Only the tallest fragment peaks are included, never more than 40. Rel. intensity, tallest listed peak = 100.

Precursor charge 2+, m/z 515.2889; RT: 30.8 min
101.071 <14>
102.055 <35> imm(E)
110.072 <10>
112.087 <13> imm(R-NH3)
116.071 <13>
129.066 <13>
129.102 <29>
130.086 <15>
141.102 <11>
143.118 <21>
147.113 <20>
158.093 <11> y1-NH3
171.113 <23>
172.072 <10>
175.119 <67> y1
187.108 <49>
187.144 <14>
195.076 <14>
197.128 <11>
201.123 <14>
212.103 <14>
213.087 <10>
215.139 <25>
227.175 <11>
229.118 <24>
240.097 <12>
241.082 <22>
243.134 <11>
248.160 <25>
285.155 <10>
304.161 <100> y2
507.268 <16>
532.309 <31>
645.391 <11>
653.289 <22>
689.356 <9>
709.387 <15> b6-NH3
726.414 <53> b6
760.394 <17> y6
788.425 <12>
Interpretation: RLEIVDER, probability 0.90
Precursor mass error: +1.7 ppm
Matched intensity: 36%
Cleavages seen: 3 of 7
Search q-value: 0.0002
Residues whose order the peaks leave open: R1-L2, E3-D6

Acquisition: Origin (species): Synechococcus elongatus PCC 7942 = FACHB-805. Sample conditions: strain: PCC 7942; material: isolated thylakoid membranes; genotype: wild type; medium: BG11; treatment: growth light (40 µmol photons m-2 s-1); time: 14 days. The peptides come from proteins digested with trypsin. Acquisition was done on Q Exactive.